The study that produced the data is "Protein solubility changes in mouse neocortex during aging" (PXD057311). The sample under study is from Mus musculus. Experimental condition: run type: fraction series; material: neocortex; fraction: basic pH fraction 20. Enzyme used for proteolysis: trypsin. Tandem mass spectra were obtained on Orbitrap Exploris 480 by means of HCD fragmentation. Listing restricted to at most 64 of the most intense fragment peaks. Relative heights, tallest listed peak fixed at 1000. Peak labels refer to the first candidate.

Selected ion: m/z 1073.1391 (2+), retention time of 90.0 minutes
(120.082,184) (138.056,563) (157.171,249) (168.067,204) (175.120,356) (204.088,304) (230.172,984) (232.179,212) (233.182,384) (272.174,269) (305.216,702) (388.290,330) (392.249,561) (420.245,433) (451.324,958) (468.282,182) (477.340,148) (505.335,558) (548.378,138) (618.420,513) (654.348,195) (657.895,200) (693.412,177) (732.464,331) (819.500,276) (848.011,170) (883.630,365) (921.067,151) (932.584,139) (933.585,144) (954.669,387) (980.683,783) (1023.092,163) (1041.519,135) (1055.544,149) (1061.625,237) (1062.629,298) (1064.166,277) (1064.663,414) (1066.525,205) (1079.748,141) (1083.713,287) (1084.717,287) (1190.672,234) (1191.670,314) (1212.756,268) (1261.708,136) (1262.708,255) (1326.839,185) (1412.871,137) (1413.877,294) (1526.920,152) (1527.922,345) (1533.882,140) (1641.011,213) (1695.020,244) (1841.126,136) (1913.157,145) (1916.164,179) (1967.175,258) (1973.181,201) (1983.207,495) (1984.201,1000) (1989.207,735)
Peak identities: y1+ +K[TMTpro] at 451.324, y2+ +K[TMTpro] at 883.630, y3+ +P at 980.683, y4+ +V at 1079.748, b1+ +[TMTpro]-D at 420.245, b3+ +SF at 654.348, b6+ +PWE at 1066.525, a1+ at 392.249, immonium F at 120.082, whole tag at 305.216
Potential peptides:
1. [TMTpro]-DSFPWEVPK[TMTpro]K[TMTpro] (prob. 0.99)
Mass error: +8.6 ppm | Matched intensity: 22% | Bonds covered: 6 of 9 | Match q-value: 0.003 | Species: Mus musculus | Measured neutral mass: 2144.264 Da